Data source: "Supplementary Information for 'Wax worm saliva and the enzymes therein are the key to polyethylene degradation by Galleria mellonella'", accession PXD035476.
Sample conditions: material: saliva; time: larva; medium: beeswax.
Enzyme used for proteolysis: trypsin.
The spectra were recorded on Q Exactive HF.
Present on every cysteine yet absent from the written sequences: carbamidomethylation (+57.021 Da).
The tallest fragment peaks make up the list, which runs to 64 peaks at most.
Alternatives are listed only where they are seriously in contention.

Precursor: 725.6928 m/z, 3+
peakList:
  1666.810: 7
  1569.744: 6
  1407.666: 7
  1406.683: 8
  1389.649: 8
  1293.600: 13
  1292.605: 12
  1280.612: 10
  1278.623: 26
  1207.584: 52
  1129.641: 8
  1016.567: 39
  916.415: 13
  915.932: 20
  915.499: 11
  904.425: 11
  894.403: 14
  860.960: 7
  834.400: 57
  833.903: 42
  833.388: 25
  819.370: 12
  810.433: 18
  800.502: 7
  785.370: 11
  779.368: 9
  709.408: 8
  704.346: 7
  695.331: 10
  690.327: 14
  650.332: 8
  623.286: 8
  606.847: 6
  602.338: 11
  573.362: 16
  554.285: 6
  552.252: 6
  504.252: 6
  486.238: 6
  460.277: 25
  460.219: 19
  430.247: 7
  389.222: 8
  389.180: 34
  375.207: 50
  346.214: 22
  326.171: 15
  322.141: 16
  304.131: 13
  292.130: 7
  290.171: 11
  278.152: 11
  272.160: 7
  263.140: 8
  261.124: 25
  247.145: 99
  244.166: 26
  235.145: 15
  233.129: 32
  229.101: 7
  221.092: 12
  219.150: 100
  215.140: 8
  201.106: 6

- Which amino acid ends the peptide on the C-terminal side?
  Lysine, i.e. K.

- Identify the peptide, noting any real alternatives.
  VFVYPYQAPYKEWEPMK, 99%

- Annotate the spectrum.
  278.152: y2, 375.207: y3, 504.252: y4, 690.327: y5, 819.370: y6, 1207.584: y9, 1278.623: y10, 1406.683: y11, 1569.744: y12, 785.370: y12^2, 1666.810: y13, 833.903: y13^2, 247.145: b2, 346.214: b3, 261.124: y2-NH3, 486.238: y4-H2O, 1389.649: y11-NH3, 695.331: y11-NH3^2, 219.150: a2, 201.106: int. PM-CO, 229.101: int. PM, 235.145: int. VY-CO, 263.140: int. VY, 292.130: int. YQ, 389.180: int. PYQ, 389.222: int. PYK, 460.219: int. PYQA, 704.346: int. PYKEW, 833.388: int. PYKEWE, 834.400: y13^2 iso1

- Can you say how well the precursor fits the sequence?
  The calculated m/z is 725.6922, so the error is +0.9 ppm.

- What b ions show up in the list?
  b2 and b3.

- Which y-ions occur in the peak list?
  y2, y3, y4, y5, y6, y9, y10, y11, y12 and y13.

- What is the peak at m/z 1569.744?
  The ion y12 accounts for m/z 1569.744: the last 12 residues (YQAPYKEWEPMK), charge 1+.